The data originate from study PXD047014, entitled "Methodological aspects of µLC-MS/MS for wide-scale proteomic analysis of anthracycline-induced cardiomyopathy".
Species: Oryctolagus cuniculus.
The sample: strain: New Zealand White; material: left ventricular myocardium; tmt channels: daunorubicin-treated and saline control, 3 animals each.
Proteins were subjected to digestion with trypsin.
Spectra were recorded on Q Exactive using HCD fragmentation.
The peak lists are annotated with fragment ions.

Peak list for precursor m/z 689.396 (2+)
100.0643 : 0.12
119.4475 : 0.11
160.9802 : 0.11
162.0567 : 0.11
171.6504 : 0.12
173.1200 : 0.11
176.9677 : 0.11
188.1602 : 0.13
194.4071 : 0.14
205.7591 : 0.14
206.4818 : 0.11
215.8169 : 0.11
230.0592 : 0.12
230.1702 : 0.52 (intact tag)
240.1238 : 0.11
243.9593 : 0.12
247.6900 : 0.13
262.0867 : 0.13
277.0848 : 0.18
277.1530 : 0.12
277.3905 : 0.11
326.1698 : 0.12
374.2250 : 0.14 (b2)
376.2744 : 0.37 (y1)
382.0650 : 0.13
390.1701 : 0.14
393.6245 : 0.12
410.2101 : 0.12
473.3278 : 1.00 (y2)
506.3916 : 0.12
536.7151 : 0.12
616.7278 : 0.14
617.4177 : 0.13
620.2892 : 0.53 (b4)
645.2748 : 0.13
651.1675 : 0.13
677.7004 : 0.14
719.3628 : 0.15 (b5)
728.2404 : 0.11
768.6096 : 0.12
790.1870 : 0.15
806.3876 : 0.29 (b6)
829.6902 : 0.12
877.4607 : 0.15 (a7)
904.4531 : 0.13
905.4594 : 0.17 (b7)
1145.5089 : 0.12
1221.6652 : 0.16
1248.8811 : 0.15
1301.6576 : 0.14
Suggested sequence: [TMT6plex]-GSMDVSVPK[TMT6plex]
Confidence in the match: 99%
Lower-ranked matches: none found
Modified residues: a TMT 6/10/11-plex tag on the N-terminus and a TMT 6/10/11-plex tag on K9
Chemical formula: C54[13C]8H106N12[15N]2O18S
Monoisotopic mass: 1376.7739 Da
Explained intensity: 39%
Bonds covered: 6 of 8
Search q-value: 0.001
Order not shown by the fragments: G1-S2, M3-D4